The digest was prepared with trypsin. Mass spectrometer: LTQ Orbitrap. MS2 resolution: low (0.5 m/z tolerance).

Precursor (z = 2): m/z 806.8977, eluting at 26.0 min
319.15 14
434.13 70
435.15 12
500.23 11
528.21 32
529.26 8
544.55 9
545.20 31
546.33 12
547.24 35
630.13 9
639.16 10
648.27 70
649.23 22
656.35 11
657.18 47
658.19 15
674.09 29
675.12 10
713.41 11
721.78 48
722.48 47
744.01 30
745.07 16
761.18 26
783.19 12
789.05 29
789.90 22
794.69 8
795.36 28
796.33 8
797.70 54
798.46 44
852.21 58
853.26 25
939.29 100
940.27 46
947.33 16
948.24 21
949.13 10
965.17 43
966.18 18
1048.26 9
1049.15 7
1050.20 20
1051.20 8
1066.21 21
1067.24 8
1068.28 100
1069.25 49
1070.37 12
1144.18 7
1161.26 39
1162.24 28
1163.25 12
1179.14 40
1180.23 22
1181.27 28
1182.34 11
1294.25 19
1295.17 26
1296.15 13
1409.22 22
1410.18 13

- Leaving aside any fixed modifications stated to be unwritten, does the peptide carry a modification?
  No.

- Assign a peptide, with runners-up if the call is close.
  GIFNLESGFTIDDGK
Confidence: firm, 99%
Lower-ranked matches: nothing close

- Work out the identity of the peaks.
  319.15 (y3) | 434.13 (y4) | 435.15 (y4 M+1) | 528.21 (b5-17) | 529.26 (b5-17 M+1) | 545.20 (b5) | 546.33 (b5 M+1) | 547.24 (y5) | 630.13 (y6-18) | 648.27 (y6 or y12^2) | 656.35 (b6-18) | 657.18 (b6-17) | 658.19 (b6-17 M+1) | 674.09 (b6) | 675.12 (b6 M+1) | 721.78 (y13^2) | 761.18 (b7) | 795.36 (y7) | 796.33 (y7 M+1) | 797.70 (prec-18^2) | 852.21 (y8) | 853.26 (y8 M+1) | 939.29 (y9) | 940.27 (y9 M+1) | 947.33 (b9-18) | 948.24 (b9-17) | 949.13 (b9-17 M+1) | 965.17 (b9) | 966.18 (b9 M+1) | 1048.26 (b10-18) | 1050.20 (y10-18) | 1066.21 (b10) | 1067.24 (b10 M+1) | 1068.28 (y10) | 1069.25 (y10 M+1) | 1181.27 (y11) | 1182.34 (y11 M+1) | 1294.25 (b12)

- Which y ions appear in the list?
  y3, y4, y5, y7, y8, y9, y10, y11 and y13.

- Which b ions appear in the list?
  b5, b6, b7, b9, b10 and b12.